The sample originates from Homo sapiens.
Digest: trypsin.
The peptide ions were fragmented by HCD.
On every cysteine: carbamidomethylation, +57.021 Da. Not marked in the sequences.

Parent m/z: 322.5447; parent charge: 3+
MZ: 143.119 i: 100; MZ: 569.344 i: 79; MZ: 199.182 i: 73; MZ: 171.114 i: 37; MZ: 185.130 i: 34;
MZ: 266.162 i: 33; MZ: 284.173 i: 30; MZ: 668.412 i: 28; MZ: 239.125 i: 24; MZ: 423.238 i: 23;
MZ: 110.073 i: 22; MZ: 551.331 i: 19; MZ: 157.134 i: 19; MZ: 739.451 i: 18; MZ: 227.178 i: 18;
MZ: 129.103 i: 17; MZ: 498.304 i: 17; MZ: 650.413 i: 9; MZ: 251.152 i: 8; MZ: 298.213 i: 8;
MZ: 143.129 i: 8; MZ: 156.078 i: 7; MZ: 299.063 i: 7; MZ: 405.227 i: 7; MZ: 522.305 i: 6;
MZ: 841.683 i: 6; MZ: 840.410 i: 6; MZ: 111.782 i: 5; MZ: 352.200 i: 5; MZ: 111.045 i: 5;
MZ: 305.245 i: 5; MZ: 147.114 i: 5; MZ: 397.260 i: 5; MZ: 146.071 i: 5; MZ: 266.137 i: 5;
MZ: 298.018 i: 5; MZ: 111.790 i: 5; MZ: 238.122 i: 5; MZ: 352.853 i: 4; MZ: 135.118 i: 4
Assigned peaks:
147.114 y1
284.173 y2
397.260 y3
498.304 y4
569.344 y5
668.412 y6
739.451 y7
227.178 b2
298.213 b3
129.103 y1-H2O
266.162 y2-H2O
551.331 y5-H2O
199.182 a2
143.119 int AV-CO
157.134 int IA-CO
171.114 int AV
185.130 int IA
251.152 int LH
352.200 int TLH
423.238 int ATLH
110.073 immonium H
Assignment: IIAVATLHK
Match probability: 99%
Other candidates: -
Modified residues: none | Molecular formula: C45H80N12O11 | Calculated mass: 964.6070 Da | Bond coverage: 7 of 8 | Protein match: Methyl-CpG-binding domain protein 5 (MBD5, Q9P267) | Observed mass: 964.612 Da